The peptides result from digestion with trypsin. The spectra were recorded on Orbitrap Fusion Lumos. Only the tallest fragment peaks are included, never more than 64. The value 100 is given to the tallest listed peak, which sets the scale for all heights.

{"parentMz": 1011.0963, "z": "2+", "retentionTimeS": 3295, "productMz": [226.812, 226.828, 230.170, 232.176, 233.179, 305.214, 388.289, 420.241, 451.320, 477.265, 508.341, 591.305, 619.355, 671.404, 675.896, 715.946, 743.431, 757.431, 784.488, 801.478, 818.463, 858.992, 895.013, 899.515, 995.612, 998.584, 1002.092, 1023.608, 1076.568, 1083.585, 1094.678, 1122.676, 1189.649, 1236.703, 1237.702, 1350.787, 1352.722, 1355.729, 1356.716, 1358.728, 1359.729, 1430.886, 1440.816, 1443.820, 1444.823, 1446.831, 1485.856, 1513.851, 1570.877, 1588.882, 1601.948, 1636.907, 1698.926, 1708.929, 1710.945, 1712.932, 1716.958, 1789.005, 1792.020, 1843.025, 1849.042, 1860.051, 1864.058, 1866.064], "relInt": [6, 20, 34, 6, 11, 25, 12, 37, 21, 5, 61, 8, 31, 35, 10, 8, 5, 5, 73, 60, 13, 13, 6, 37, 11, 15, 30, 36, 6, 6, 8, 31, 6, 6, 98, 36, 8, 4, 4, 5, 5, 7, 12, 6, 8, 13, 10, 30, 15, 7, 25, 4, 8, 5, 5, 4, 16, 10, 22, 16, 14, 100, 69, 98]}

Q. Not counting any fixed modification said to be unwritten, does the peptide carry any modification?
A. Reportable modification: yes; a TMTpro tag on the N-terminus, a TMTpro tag on K4 and a TMTpro tag on K10.

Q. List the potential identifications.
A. [+304.2071]-DGNK[+304.2071]VDLYGK[+304.2071] [very high]

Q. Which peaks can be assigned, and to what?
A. 305.214 tag ion; 420.241 b1; 451.320 y1; 477.265 b2; 508.341 y2; 591.305 b3; 619.355 b6 2+; 671.404 y3; 675.896 b7 2+; 715.946 y7 2+; 757.431 b8 2+; 784.488 y4; 801.478 y9 2+; 899.515 y5; 995.612 a4; 998.584 y6; 1002.092 prec-H2O 2+; 1023.608 b4; 1094.678 a5; 1122.676 b5; 1237.702 b6; 1350.787 b7; 1430.886 y7; 1485.856 a8; 1513.851 b8; 1570.877 b9; 1601.948 y9

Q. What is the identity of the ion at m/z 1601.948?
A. m/z 1601.948 is assigned as y9, that is, the last 9 residues (GNKVDLYGK), charge 1+.

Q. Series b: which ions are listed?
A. b1, b2, b3, b4, b5, b6, b7, b8 and b9.

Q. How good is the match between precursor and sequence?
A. Since the calculated m/z is 1011.0960, the error works out to +0.3 ppm.

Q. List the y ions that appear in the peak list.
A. y1, y2, y3, y4, y5, y6, y7 and y9.